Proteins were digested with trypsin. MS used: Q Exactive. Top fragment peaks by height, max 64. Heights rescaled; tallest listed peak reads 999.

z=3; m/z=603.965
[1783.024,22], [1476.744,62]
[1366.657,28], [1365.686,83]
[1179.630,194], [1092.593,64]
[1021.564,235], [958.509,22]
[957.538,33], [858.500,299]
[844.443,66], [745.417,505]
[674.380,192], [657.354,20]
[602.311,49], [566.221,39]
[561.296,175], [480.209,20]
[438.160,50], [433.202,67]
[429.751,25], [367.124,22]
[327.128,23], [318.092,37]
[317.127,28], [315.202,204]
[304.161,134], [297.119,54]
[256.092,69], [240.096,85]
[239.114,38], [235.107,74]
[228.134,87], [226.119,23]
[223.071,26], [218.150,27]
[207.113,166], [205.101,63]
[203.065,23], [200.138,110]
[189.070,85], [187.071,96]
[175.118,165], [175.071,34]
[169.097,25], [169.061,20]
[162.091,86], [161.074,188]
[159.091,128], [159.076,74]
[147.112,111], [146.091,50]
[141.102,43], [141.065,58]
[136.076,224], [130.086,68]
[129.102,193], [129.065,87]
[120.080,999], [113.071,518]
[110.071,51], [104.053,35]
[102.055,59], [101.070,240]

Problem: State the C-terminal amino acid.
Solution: Arginine, symbol R.

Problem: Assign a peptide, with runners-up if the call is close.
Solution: GMQQGESAYLALKEER (secure, 99%)

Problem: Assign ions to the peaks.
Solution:
745.417: y6+
858.500: y7+
101.070: Q immonium
1021.564: y8+
136.076: Y immonium
1179.630: y10+
674.380: y5+
161.074: a2+
561.296: y4+
175.118: y1+
304.161: y2+
189.070: b2+
1365.686: y12+
433.202: y3+
1092.593: y9+
102.055: E immonium
104.053: M immonium
317.127: b3+
429.751: y7++
657.354: y5-NH3+